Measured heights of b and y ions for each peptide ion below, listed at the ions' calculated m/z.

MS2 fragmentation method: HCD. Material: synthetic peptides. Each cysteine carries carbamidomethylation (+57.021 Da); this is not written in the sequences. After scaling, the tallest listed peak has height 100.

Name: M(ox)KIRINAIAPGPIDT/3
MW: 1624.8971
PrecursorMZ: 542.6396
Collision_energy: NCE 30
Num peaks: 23
120.066 13 y1
235.092 24 y2
276.138 1 b2
386.729 1 b6 2+
389.222 1 b3
422.247 7 b7 2+
445.229 2 y4
478.789 10 b8 2+
514.308 32 b9 2+
562.834 5 b10 2+
591.345 100 b11 2+
599.304 3 y6
619.349 1 y12 2+
639.871 6 b12 2+
658.407 1 b5
670.341 1 y7
696.413 6 b13 2+
753.927 1 b14 2+
772.450 1 b6
843.487 3 b7
956.571 8 b8
1027.608 23 b9
1181.682 3 b11

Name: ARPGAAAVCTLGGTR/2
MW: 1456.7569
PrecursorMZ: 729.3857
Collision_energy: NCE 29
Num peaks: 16
175.119 17 y1
228.146 55 b2
390.210 7 y4
604.341 7 y6
615.817 44 y13 2+
693.867 4 y14 2+
694.399 8 b8
764.372 17 y7
863.440 10 y8
934.477 13 y9
955.478 6 b10
1005.515 12 y10
1068.562 10 b11
1125.583 7 b12
1230.626 100 y13
1283.652 6 b14

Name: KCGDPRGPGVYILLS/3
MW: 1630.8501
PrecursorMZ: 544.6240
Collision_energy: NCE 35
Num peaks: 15
106.050 21 y1
219.134 24 y2
289.133 2 b2
332.218 1 y3
434.708 1 b8 2+
461.181 34 b4
463.219 1 b9 2+
512.753 24 b10 2+
594.285 100 b11 2+
650.827 98 b12 2+
707.369 34 b13 2+
763.911 1 b14 2+
1024.499 2 b10
1187.563 4 b11
1300.647 2 b12

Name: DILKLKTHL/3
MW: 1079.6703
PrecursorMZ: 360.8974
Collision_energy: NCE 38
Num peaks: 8
132.102 14 y1
229.118 6 b2
269.161 100 y2
370.208 29 y3
370.245 4 y6 2+
498.303 28 y4
611.388 29 y5
739.482 12 y6

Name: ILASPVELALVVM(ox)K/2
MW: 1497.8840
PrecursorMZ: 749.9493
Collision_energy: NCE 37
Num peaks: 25
147.113 5 y1
227.175 100 b2
294.148 27 y2
298.213 30 b3
385.245 5 b4
393.217 24 y3
482.297 4 b5
492.285 19 y4
509.304 1 y9 2+
557.831 6 y10 2+
601.347 1 y11 2+
605.369 14 y5
676.406 14 y6
693.407 1 y13 2+
710.408 9 b7
789.490 9 y7
823.492 1 b8
894.529 1 b9
918.533 12 y8
1007.614 1 b10
1017.601 4 y9
1114.654 10 y10
1201.686 2 y11
1272.723 4 y12
1385.807 1 y13

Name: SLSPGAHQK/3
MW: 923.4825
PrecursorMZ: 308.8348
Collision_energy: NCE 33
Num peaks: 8
147.113 22 y1
201.123 24 b2
275.171 17 y2
319.174 67 y6 2+
412.230 25 y3
483.267 10 y4
540.289 100 y5
637.342 11 y6

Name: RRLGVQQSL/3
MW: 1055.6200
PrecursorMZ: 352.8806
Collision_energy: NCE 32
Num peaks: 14
132.102 31 y1
157.108 3 b2 2+
213.650 2 b3 2+
219.134 12 y2
242.161 14 b4 2+
291.695 54 b5 2+
313.210 2 b2
355.725 100 b6 2+
419.754 45 b7 2+
463.270 5 b8 2+
483.315 3 b4
582.383 12 b5
710.442 10 b6
838.501 2 b7

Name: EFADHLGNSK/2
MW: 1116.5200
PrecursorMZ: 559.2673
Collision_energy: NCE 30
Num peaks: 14
147.113 70 y1
234.145 38 y2
277.118 51 b2
328.180 35 y6 2+
385.693 26 y7 2+
405.209 100 y4
421.212 69 y8 2+
494.746 90 y9 2+
518.293 73 y5
655.352 63 y6
713.325 20 b6
770.379 74 y7
841.416 99 y8
971.422 28 b9

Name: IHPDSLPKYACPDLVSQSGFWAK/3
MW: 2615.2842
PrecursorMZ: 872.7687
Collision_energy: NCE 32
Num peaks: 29
147.113 4 y1
218.150 5 y2
251.150 100 b2
404.229 9 y3
550.262 2 b5
551.298 2 y4
608.319 4 y5
663.346 5 b6
667.841 3 y12 2+
695.351 8 y6
747.856 3 y13 2+
804.398 1 b14 2+
823.410 4 y7
864.906 1 y15 2+
910.442 22 y8
977.480 21 y17 2+
1009.510 11 y9
1033.504 5 b19 2+
1034.022 1 y18 2+
1077.538 6 y19 2+
1122.594 8 y10
1135.052 2 y20 2+
1183.578 47 y21 2+
1237.621 2 y11
1282.625 1 b11
1334.674 18 y12
1494.705 10 y13
1565.742 7 y14
1728.805 3 y15

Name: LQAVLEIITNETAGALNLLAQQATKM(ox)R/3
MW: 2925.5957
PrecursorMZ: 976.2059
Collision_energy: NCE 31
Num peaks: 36
175.119 9 y1
242.150 80 b2
313.187 100 b3
322.154 5 y2
412.255 39 b4
450.249 5 y3
525.340 14 b5
551.297 8 y4
622.334 7 y5
654.382 29 b6
701.895 2 y12 2+
737.414 4 y13 2+
750.393 8 y6
765.925 12 y14 2+
767.466 17 b7
801.443 9 y15 2+
851.967 17 y16 2+
878.451 11 y7
880.550 4 b8
916.488 15 y17 2+
949.488 22 y8
973.510 34 y18 2+
1024.034 71 y19 2+
1062.572 13 y9
1080.576 82 y20 2+
1137.118 51 y21 2+
1175.656 9 y10
1201.639 56 y22 2+
1258.181 53 y23 2+
1289.699 14 y11
1307.715 16 y24 2+
1343.234 22 y25 2+
1402.783 8 y12
1473.821 2 y13
1530.842 11 y14
1601.879 4 y15